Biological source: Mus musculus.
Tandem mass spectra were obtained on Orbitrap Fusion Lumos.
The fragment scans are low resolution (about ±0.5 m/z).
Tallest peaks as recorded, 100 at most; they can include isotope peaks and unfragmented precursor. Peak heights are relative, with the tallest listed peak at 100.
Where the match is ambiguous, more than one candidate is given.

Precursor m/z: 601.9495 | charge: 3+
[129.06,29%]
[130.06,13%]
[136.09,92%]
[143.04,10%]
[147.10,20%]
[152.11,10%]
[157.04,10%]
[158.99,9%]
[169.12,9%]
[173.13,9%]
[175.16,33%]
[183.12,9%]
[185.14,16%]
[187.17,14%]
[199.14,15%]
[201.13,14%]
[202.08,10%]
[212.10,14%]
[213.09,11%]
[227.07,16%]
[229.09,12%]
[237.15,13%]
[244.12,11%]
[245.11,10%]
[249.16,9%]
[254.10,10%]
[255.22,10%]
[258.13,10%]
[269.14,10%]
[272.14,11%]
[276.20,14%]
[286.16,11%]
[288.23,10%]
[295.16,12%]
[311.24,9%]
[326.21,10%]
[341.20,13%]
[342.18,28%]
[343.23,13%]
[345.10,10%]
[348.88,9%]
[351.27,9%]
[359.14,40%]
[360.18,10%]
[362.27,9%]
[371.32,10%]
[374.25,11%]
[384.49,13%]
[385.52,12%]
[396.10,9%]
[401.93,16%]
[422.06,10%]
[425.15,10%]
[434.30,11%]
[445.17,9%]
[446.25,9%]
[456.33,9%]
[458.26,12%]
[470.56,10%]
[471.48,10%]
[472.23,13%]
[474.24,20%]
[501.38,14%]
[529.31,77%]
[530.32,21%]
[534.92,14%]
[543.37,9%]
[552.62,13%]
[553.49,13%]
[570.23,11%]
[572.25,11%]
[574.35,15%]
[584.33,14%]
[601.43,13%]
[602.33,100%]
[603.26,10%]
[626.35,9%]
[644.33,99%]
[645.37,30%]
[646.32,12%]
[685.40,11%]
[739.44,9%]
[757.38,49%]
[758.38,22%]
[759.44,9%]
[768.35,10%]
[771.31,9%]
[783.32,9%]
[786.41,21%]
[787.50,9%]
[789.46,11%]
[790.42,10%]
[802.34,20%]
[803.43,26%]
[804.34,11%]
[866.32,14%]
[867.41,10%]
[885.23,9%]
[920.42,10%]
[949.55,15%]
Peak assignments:
- y(1), 175.16
- y(3), 359.14
- y(4), 472.23
- y(5), 529.31
- y(6), 644.33
- y(7), 757.38
- y(8), 920.42
- b(2), 276.20
- b(4), 572.25
- b(6), 783.32
- y(2)-18, 244.12
- y(3)-18, 341.20
- y(3)-17, 342.18
- y(6)-18, 626.35
- b(2)-18, 258.13
- b(3)-18, 425.15
- b(4)-98, 474.24
- b(7)-98, 786.41
- immonium Y, 136.09
- y(3)+i, 360.18
- y(5)+i, 530.32
- y(6)+i, 645.37
- y(7)+i, 758.38
- b(7)-98+i, 787.50
Proposed sequence: KFS[+79.9663]EPNTYIDGLPSR
Confidence: 99%
Mods: phosphorylation on S3; Formula: C77H119N20O28P; Theoretical neutral mass: 1802.8240 Da; Error: +1.5 ppm; Share of listed intensity explained: 40%; Taxon: Mus musculus; Order not shown by the fragments: K1-F2, S3-E4, P5-N6, P13-S14